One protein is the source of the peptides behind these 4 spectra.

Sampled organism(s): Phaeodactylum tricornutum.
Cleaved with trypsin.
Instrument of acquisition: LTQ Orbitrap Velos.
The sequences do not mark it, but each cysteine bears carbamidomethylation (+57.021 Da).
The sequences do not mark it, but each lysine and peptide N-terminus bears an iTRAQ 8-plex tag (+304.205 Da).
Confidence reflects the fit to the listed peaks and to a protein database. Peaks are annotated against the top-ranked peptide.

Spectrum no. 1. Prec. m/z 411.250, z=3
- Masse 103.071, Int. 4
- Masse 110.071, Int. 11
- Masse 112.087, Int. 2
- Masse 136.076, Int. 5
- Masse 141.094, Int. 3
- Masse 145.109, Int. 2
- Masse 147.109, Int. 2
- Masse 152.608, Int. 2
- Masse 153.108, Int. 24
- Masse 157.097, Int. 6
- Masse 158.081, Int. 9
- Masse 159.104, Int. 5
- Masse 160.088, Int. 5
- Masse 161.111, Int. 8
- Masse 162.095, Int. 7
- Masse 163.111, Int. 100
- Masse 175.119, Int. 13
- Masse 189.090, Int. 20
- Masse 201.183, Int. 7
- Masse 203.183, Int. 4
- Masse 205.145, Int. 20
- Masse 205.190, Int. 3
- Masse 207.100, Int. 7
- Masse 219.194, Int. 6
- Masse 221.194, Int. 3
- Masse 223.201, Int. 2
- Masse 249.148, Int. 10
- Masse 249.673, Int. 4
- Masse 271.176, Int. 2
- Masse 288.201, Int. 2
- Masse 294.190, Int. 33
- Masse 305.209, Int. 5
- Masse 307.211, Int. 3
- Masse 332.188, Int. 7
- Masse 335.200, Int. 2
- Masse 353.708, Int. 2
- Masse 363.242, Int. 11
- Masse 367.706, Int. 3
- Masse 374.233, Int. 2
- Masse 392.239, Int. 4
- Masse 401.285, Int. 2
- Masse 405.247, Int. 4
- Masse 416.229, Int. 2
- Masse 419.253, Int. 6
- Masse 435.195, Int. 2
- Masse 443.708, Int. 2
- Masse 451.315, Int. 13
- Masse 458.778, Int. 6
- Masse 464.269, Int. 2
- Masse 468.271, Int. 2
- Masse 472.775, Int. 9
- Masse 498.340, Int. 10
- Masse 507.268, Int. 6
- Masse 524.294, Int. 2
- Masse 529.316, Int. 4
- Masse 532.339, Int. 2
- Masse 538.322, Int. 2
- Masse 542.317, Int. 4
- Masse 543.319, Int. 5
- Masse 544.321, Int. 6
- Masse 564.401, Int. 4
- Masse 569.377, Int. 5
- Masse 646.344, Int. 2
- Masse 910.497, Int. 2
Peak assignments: y1 175.119; y2 288.201; y3 401.285; y4 498.340; y4^2 249.673; y5 569.377; y6^2 363.242; b1 392.239; b2 507.268; b3^2 332.188; b4^2 367.706; b5^2 416.229; b6^2 472.775; b7^2 529.316; y2-NH3 271.176; b3-NH3 646.344; b6-NH3^2 464.269; prec-H2O^3 405.247; immonium R-NH3 112.087; intact tag 305.209
Proposed peptide: SDRAPLLR
Match probability: 99%
Alternatives: nothing close

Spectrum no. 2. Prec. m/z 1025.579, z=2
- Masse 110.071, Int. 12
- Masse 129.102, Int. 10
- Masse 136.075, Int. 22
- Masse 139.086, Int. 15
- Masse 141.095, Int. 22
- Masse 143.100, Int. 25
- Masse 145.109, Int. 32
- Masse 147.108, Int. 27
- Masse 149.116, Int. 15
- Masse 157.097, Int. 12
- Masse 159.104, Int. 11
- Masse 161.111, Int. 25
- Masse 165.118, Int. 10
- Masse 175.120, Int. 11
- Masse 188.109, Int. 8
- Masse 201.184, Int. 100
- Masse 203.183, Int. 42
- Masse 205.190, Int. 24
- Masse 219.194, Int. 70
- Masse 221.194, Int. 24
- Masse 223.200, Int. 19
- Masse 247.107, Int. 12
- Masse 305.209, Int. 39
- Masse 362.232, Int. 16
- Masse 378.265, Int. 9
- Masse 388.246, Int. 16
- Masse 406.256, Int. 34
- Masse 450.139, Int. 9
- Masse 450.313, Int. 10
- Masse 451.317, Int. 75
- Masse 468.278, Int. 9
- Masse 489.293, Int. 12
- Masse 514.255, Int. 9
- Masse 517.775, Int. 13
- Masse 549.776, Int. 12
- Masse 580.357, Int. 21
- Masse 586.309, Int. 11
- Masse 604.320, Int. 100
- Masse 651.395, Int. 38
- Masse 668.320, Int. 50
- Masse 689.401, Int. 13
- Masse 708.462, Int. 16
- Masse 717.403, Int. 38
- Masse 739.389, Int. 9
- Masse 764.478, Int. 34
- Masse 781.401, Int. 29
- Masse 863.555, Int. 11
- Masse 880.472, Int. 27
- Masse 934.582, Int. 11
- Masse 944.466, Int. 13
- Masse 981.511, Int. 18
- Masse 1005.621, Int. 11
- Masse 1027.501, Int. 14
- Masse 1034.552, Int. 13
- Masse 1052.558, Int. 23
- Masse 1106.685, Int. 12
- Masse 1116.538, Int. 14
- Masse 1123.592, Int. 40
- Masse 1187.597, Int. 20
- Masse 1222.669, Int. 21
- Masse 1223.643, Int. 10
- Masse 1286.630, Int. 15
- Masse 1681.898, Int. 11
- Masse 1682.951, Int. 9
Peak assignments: y1 451.317; y2 580.357; y3 651.395; y4 764.478; y5 863.555; y6 934.582; y7 1005.621; b1 406.256; b3 668.320; b4 781.401; b5 944.466; b7 1116.538; b8 1187.597; b2-CH4SO 489.293; b3-CH4SO 604.320; b4-CH4SO 717.403; b5-CH4SO 880.472; b6-CH4SO 981.511; b6-H2O 1027.501; b7-CH4SO 1052.558; b8-CH4SO 1123.592; a1 378.265; immonium Y 136.075; intact tag 305.209
Proposed peptide: TM[+15.9949]DIYTAAVLAEK
Match probability: 90%
Alternatives: nothing close

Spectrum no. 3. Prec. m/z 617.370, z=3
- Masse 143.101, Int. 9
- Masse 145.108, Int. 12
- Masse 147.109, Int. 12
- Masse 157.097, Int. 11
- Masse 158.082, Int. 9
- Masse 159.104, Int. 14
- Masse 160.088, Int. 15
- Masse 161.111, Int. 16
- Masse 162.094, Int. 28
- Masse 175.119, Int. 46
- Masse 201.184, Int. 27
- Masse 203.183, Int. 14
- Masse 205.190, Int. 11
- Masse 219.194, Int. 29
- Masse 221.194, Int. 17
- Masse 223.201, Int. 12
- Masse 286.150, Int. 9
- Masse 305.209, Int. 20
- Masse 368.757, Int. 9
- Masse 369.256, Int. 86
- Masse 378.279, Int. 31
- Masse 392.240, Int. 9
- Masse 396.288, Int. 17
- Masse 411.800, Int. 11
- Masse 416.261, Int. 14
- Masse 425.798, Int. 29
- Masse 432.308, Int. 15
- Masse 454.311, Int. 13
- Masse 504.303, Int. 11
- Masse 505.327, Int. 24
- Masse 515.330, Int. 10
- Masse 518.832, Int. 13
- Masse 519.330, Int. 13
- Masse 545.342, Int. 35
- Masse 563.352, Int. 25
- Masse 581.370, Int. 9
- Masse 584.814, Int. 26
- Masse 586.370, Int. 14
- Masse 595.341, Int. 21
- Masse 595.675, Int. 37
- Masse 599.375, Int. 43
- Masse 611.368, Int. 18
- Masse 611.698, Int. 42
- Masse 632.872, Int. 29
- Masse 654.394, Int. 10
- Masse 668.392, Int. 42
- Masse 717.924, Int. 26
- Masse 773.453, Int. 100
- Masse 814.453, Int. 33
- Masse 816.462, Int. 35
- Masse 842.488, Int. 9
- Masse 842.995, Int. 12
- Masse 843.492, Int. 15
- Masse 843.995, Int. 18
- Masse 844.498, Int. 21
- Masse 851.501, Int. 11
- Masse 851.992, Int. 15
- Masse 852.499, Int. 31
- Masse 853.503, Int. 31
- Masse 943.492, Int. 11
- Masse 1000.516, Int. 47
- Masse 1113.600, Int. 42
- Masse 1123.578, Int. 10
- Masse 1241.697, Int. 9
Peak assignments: y1 175.119; y3 416.261; y4 515.330; y5 586.370; y7 814.453; y8 943.492; y9 1000.516; y10 1113.600; b1^2 369.256; b2^2 425.798; b3^2 454.311; b4^2 518.832; b6^2 632.872; b7^2 668.392; b8^2 717.924; y2-NH3 286.150; prec-H2O^3 611.368; prec-NH3^3 611.698; intact tag 305.209; b4^2 isotope 519.330
Proposed peptide: KLGENNAVLQR
Match probability: 99%
Alternatives: nothing close

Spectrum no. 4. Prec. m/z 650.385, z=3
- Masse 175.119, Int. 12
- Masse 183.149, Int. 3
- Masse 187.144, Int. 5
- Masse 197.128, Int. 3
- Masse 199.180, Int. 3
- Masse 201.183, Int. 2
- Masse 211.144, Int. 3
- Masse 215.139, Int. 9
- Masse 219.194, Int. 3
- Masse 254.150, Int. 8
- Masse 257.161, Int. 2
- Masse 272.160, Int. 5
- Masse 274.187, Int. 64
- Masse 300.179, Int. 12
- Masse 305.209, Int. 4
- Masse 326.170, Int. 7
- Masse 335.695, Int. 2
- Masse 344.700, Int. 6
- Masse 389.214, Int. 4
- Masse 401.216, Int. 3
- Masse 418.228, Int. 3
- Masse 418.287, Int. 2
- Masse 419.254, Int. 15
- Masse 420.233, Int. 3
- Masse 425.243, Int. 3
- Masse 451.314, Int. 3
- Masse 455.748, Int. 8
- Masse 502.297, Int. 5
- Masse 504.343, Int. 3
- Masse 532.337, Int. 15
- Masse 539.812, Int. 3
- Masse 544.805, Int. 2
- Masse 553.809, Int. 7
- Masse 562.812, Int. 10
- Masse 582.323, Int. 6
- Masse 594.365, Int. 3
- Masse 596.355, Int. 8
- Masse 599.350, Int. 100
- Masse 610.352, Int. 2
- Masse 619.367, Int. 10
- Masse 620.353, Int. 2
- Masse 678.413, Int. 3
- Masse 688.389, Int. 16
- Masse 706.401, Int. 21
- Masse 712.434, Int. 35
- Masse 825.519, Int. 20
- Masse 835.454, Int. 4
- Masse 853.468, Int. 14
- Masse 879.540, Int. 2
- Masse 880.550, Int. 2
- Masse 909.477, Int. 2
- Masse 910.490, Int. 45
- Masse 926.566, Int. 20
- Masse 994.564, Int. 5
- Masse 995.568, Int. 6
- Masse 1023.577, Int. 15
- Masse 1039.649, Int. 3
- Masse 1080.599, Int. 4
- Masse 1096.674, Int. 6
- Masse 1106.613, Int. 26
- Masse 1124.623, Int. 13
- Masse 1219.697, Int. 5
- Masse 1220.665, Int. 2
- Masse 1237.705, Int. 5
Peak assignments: y1 175.119; y2 274.187; y3 389.214; y4 502.297; y5 599.350; y5^2 300.179; y6 712.434; y7 825.519; y8 926.566; y9 1039.649; y10 1096.674; b1 419.254; b2 532.337; b3 619.367; b4 706.401; b5 853.468; b6 910.490; b7 1023.577; b8 1124.623; b9 1237.705; y2-NH3 257.161; y5-NH3 582.323; b4-H2O 688.389; b5-H2O 835.454; b8-H2O 1106.613; b9-H2O 1219.697; a2 504.343; internal-IP-CO 183.149; internal-LT-CO 187.144; internal-LT-H2O 197.128; internal-IP 211.144; internal-LT 215.139; internal-GLT-H2O 254.150; internal-GLT 272.160; internal-PLD 326.170
Proposed peptide: NLSSFGLTLIPLDVR
Match probability: 99%
Alternatives: nothing close

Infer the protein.
phosphoenolpyruvate carboxylase (ptpepc2, F1SXA2).

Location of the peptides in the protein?
NLSSFGLTLIPLDVR (502-516), TMDIYTAAVLAEK (757-769), SDRAPLLR (871-878), KLGENNAVLQR (945-955).

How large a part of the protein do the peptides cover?
47 out of 1009 residues (5%).